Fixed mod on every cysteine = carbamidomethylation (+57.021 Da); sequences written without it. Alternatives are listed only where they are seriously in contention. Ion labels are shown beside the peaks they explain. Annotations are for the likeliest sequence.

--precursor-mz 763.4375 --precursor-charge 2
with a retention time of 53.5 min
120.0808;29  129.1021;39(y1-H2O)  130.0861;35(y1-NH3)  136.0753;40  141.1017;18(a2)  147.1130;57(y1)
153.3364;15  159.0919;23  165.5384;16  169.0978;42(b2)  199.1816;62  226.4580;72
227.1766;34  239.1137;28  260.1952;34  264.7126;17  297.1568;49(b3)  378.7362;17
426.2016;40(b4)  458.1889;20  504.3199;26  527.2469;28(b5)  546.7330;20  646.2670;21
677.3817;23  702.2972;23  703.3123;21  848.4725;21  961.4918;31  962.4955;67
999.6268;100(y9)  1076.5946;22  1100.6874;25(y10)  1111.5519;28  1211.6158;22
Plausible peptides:
1. PAQETPLTMLLLAK	85%
Modifications: none | Chemical formula: C69H120N16O20S | Monoisotopic mass: 1524.8586 Da | Bond coverage: 5 of 13 | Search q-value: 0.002 | Measured neutral mass: 1524.860 Da

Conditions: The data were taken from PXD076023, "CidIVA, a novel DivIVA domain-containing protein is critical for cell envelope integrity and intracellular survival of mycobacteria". Experimental condition: organism: Mycobacterium smegmatis; material: cell lysate immunoprecipitate; treatment: anti-FLAG pull-down; time: 12 h growth. The enzyme used for digestion was trypsin. Spectra were recorded on orbitrap using HCD fragmentation.